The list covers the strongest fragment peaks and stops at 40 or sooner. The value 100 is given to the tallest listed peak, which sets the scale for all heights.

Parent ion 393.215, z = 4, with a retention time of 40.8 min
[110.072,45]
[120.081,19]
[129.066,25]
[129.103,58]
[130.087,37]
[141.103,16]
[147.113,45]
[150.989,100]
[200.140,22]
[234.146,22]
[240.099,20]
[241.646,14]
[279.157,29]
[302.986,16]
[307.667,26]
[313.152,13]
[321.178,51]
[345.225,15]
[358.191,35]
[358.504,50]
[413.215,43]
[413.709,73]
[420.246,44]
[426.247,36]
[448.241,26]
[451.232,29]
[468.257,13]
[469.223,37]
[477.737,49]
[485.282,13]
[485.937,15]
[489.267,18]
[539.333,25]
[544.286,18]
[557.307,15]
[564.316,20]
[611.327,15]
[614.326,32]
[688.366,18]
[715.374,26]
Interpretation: NLRTLEQTGHVSSK (prob. 99%)
Mods: none; Chemical formula: C65H112N22O23; Calculated monoisotopic mass: 1568.8271 Da; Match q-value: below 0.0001; From protein: Ras GTPase-activating-like protein IQGAP2 (Iqgap2, Q3UQ44); Protein positions: 1377-1390; Stretches of unproven order: R3-T4, L5-Q7
Explained peaks:
147.113  y1
234.146  y2
321.178  y3
420.246  y4
557.307  y5
279.157  y5^2+
614.326  y6
307.667  y6^2+
715.374  y7
358.191  y7^2+
448.241  y12^3+
485.937  y13^3+
485.282  b4
129.103  y1-18
130.087  y1-17
413.215  y8-18^2+
413.709  y8-17^2+
477.737  y9-18^2+
468.257  b4-17
200.140  a2
110.072  immonium H

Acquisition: The sample was sourced from Mus musculus. Conditions of this sample: material: primary hepatocytes; genotype: liver-specific Cluh knockout. The protease used was trypsin. Instrument = Q Exactive; fragmentation = HCD.